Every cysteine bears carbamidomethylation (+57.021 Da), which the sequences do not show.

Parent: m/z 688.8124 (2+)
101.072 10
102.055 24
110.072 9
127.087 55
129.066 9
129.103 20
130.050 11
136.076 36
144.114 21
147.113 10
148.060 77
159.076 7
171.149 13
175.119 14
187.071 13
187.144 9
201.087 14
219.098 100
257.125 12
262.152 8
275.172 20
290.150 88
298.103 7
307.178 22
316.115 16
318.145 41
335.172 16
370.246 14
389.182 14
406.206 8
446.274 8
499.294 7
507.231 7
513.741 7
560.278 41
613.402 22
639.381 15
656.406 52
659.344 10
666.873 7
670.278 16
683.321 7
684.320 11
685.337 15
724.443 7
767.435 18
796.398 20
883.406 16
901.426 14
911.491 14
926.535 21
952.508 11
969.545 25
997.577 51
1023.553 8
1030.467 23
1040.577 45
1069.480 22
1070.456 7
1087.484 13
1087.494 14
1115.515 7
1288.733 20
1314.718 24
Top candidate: VVK[+43.0058]EEGSEEGAAE
Conf.: fairly confident
PTMs: carbamylation on K3 | Theoretical neutral mass: 1375.6103 Da | Share of listed intensity explained: 29% | Cleavages seen: 7 of 12 | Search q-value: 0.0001 | Protein: Large ribosomal subunit protein bL25 (rplY, Q9HVC4) | Residues: 192-204 | Stretches of unproven order: V1-K3, E5-E8
Fragment matches:
mz,ion
102.055,immonium E
130.050,y1-H2O
148.060,y1
171.149,a2
201.087,y2-H2O
219.098,y2
298.103,internal EEG-H2O
316.115,internal EEG
370.246,b3
499.294,b4
507.231,b9-NH3²⁺
883.406,b8-H2O
901.426,b8
1030.467,b9
1069.480,b10-H2O
1070.456,b10-NH3
1087.494,b10

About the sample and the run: Sample source (organism): Pseudomonas aeruginosa BWHPSA046. Experimental condition: strain: PAO1; material: total cell lysate; extract: streptavidin enrichment of desthiobiotin-clicked proteins. The sample was digested using trypsin. Measured on Q Exactive Plus. Fragment peaks have been charge-reduced to 1+ wherever their charge could be determined.